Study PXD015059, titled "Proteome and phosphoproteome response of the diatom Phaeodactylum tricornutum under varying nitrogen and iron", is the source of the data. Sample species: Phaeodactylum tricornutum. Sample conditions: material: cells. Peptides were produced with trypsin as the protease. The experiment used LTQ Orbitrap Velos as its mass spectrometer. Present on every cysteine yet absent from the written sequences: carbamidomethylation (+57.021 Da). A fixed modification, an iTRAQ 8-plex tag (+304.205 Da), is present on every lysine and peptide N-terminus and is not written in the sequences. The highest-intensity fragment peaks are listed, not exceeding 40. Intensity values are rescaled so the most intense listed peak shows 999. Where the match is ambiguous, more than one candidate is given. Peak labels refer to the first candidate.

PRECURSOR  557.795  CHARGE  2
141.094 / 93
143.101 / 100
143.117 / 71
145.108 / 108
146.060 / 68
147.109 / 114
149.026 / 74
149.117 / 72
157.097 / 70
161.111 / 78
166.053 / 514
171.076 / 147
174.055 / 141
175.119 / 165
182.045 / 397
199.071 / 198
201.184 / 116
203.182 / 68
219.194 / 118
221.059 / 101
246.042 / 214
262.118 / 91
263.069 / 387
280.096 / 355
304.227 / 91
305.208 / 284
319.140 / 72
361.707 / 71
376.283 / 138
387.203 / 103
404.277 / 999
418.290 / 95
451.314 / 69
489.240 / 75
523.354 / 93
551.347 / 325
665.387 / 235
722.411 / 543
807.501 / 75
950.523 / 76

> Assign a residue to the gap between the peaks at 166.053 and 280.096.
That is a gap of 114.043, so it matches asparagine (N) (residue mass 114.043).

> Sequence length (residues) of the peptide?
7 residues in total.

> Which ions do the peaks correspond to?
y1 166.053
int. FN 262.118
y2-NH3 263.069
y2 280.096
int. FNG 319.140
a1 376.283
b1 404.277
a2 523.354
b2 551.347
b3 665.387
b4 722.411

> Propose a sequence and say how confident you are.
VFNGLNM[+15.9949] (firm)

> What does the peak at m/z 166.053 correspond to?
Ion y1 is the peak at m/z 166.053: the last residue (M), charge 1+.